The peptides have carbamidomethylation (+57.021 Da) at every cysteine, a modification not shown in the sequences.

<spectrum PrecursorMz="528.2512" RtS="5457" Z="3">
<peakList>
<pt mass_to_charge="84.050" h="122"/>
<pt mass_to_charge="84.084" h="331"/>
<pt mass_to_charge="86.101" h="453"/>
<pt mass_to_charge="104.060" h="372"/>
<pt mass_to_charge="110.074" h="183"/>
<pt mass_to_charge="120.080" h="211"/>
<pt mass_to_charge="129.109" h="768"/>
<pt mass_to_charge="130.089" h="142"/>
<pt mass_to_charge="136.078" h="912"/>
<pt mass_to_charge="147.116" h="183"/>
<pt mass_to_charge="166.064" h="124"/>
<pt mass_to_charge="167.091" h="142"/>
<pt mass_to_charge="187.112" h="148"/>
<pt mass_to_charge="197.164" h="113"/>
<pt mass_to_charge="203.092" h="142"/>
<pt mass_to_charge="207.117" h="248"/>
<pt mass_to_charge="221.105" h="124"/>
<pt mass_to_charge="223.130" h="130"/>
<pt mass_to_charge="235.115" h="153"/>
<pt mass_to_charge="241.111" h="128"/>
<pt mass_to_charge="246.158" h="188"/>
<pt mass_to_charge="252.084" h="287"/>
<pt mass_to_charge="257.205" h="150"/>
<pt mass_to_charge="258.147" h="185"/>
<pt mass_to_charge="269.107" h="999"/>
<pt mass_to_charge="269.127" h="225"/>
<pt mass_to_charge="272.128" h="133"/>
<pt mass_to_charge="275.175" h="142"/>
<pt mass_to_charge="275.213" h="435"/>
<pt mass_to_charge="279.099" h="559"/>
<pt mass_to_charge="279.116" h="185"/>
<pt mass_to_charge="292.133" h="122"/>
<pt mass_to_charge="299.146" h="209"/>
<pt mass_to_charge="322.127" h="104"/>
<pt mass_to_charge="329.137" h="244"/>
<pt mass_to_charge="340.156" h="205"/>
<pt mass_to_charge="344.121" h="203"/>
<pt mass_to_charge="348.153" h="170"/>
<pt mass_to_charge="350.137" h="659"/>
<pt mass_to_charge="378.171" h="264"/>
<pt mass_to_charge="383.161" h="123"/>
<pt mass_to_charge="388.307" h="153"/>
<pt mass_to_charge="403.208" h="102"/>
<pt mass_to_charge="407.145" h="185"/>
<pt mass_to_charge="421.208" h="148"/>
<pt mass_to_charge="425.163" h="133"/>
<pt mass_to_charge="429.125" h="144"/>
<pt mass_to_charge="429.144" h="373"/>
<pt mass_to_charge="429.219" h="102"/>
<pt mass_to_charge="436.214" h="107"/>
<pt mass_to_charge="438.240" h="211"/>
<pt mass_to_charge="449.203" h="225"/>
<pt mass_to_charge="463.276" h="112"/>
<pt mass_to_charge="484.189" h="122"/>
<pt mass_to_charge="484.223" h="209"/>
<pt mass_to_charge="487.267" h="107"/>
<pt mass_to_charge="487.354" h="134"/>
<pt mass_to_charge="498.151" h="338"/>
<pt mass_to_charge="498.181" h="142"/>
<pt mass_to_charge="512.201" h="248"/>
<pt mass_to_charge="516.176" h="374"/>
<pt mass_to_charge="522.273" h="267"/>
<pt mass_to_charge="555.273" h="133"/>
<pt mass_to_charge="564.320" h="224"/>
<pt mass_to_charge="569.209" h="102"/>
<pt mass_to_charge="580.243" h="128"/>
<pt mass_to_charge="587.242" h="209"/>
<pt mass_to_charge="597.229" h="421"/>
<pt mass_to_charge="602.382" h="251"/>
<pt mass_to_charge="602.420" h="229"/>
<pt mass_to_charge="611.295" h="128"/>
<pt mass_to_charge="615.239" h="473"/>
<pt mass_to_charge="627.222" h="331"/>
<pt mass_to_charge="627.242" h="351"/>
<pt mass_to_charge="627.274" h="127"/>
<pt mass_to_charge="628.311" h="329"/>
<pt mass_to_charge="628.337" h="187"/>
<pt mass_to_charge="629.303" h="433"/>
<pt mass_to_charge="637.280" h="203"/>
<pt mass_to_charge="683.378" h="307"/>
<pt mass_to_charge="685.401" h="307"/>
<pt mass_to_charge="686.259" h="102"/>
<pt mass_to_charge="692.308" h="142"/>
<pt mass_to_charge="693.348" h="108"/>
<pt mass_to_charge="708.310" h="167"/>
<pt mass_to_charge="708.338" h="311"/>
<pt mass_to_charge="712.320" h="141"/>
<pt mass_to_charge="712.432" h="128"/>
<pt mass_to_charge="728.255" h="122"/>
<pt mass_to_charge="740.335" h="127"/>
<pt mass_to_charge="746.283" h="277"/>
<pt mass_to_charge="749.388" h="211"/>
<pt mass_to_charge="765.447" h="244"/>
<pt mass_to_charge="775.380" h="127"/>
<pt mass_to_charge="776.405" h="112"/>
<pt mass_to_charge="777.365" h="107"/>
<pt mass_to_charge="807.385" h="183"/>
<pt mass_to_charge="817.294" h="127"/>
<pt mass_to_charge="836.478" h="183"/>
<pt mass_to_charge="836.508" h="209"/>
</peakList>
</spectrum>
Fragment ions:
immonium Y 136.08
b5 627.24
b4 512.20
y3 438.24
a4 484.22
y2-NH3 258.15
y1 147.12
y3-NH3 421.21
y1-NH3 130.09
y2 275.18
y5-NH3 712.32
b6 740.34
b3 383.16
Assignment: [-17.0265]-QRDEDLNQYYQK - fairly confident, 90%
Theoretical neutral mass: 1581.7059 Da; Matched intensity: 14%; Bonds covered: 7 of 11; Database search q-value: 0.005; Protein: Lon protease (lon, P55995); Taxon: Helicobacter pylori; Observed mass: 1581.732 Da; Order taken from the database: Q1-D3, N7-Y9

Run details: Experimental condition: organism: Helicobacter pylori. Proteins were subjected to digestion with trypsin.